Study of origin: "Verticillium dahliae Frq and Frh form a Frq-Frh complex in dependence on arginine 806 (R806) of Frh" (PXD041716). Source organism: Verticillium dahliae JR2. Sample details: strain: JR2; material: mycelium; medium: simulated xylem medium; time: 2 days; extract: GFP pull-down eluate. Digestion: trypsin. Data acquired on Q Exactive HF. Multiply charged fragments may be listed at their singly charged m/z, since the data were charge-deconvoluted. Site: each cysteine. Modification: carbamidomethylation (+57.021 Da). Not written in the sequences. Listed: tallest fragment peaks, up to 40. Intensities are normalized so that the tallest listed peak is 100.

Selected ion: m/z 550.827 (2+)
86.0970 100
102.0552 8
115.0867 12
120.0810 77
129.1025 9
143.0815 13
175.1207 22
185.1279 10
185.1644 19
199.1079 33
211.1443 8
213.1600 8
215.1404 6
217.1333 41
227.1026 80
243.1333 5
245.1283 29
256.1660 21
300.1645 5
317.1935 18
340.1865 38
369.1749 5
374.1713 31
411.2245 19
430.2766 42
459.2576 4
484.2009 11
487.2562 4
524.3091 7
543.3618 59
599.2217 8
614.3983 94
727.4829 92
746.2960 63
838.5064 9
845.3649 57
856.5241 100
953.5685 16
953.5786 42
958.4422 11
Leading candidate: FPELAIIAAR [0.99]
Modifications: none | Backbone bonds with an ion: 8 of 9 | Protein: CN hydrolase domain-containing protein (BJF96_g7146, A0A2J8BXV0) | Stretches of unproven order: none
Fragment assignments:
86.0970 100 Imm-L/I
102.0552 8 Imm-E
115.0867 12 int(AA-CO)
120.0810 77 Imm-F
129.1025 9 ?
143.0815 13 int(AA)
175.1207 22 y1
185.1279 10 int(LA)
185.1644 19 ?
199.1079 33 int(PE-CO)
211.1443 8 ?
213.1600 8 ?
215.1404 6 int(EL-CO)
217.1333 41 a2
227.1026 80 int(PE)
243.1333 5 int(EL)
245.1283 29 b2
256.1660 21 int(IAA)
300.1645 5 y3-NH3
317.1935 18 y3
340.1865 38 int(PEL)
369.1749 5 ?
374.1713 31 b3
411.2245 19 int(PELA)
430.2766 42 y4
459.2576 4 a4
484.2009 11 ?
487.2562 4 b4
524.3091 7 int(PELAI)
543.3618 59 y5
599.2217 8 ?
614.3983 94 y6
727.4829 92 y7
746.2960 63 ?
838.5064 9 ?
845.3649 57 ?
856.5241 100 y8
953.5685 16 ?
953.5786 42 y9
958.4422 11 ?